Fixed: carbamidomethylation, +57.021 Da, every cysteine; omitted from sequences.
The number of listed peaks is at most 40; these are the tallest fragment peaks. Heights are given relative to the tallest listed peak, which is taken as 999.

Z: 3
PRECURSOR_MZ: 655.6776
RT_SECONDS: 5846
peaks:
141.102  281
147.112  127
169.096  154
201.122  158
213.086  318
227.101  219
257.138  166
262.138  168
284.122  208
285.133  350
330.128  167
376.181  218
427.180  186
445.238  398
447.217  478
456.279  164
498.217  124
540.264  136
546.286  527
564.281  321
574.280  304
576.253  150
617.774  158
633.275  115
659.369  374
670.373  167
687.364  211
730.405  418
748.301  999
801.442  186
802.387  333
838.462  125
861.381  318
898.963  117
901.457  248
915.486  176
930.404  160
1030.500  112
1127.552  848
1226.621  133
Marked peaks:
mz,ion
141.102,a2
147.112,y1
169.096,b2
284.122,b3
330.128,int(DVD)
427.180,int(PDVD)
445.238,y5
456.279,int(VDIK)
498.217,b5
540.264,int(PDVDI)
564.281,y11++
574.280,y6
687.364,y7
802.387,y8
838.462,b8
898.963,y17++
901.457,y9
1030.500,y10
1127.552,y11
1226.621,y12
Peptide call: APDVDIKVPEVDIEGPSGK (prob. 0.99)
Mods: none
Formula: C86H141N21O31
Mass error: +0.4 ppm
Protein match: AHNAK nucleoprotein (AHNAK, A0A671VWS5)
Order taken from the database: A1-P2, V4-D5, I6-K7, G15-G18

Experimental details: Sample from Sparus aurata. Sample conditions: material: skin mucus; treatment: hypoxia. enzyme=trypsin. The instrument used was Q Exactive.